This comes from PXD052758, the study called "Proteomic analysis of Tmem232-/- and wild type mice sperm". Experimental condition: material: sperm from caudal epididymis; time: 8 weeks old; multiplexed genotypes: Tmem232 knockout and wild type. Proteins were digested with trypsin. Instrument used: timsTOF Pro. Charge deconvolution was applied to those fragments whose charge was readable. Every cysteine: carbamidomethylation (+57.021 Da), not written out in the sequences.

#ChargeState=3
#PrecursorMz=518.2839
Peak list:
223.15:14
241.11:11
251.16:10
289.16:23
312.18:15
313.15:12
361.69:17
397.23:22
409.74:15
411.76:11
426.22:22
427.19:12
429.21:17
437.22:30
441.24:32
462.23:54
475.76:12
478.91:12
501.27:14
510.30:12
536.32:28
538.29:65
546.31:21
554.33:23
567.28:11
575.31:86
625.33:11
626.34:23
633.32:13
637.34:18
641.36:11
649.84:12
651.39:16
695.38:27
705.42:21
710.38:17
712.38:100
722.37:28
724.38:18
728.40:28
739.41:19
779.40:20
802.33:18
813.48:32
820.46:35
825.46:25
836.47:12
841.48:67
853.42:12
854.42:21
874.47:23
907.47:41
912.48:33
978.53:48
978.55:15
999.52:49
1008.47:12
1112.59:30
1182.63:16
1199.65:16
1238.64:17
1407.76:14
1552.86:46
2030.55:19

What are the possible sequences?
#1 KAGPSLSSLHLWEK [firm]

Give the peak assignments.
b7-H2O 2+: 312.18
int AGPS: 313.15
int LWE: 429.21
int HLW: 437.22
b5: 441.24
y3: 462.23
b6-H2O: 536.32
b11 2+: 546.31
b6: 554.33
y4: 575.31
b7: 641.36
b13-NH3 2+: 695.38
b8-H2O: 710.38
y5: 712.38
b8: 728.40
a9: 813.48
y6: 825.46
b9: 841.48
y7: 912.48
b10: 978.53
y8: 999.52
y9: 1112.59
y10-NH3: 1182.63
y10: 1199.65

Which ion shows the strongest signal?
The peak at m/z 712.38 is the ion y5, which here means the last 5 residues (HLWEK), charge 1+.

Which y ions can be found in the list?
y3, y4, y5, y6, y7, y8, y9 and y10.

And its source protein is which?
Inactive serine protease 54 (Prss54, Q7M756), residues 259 to 272.

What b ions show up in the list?
b5, b6, b7, b8, b9, b10 and b11.